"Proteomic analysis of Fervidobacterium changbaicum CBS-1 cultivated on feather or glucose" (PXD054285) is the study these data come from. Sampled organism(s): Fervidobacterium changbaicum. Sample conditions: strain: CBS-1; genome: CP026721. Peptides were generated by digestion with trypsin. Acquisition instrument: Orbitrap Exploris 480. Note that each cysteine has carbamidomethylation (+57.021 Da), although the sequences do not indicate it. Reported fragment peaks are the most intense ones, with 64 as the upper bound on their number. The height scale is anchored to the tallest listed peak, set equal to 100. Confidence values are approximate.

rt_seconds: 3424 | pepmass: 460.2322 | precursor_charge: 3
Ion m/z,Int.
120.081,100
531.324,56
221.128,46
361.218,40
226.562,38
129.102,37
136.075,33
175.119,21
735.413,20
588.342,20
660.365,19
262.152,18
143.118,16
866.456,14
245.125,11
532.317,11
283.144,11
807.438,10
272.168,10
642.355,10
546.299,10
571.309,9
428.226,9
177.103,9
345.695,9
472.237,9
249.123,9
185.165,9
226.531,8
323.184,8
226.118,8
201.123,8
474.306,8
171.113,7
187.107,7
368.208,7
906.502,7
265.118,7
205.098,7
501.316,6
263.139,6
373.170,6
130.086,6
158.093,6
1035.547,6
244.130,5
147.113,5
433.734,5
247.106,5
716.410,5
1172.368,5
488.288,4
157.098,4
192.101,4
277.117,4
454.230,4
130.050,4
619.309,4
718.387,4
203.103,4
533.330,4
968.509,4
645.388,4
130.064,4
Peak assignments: 120.081 -> Imm-F, 136.075 -> Imm-Y, 158.093 -> y(1)-NH3+, 175.119 -> y(1)+, 221.128 -> a(2)+, 249.123 -> b(2)+, 272.168 -> y(2)+, 368.208 -> y(6)++, 433.734 -> y(7)++, 454.230 -> p-H2O+++, 501.316 -> y(4)+, 571.309 -> y(5)-NH3+, 588.342 -> y(5)+, 718.387 -> y(6)-NH3+, 735.413 -> y(6)+, 866.456 -> y(7)+
Best candidate: TFYTMFSTKPR 0.99
Mods: none | Theoretical neutral mass: 1377.6751 Da | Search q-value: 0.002 | Species: Fervidobacterium changbaicum | Observed mass: 1377.675 Da | Specificity: one end was not made by the enzyme | Order not shown by the fragments: T1-F2, Y3-T4, T8-K9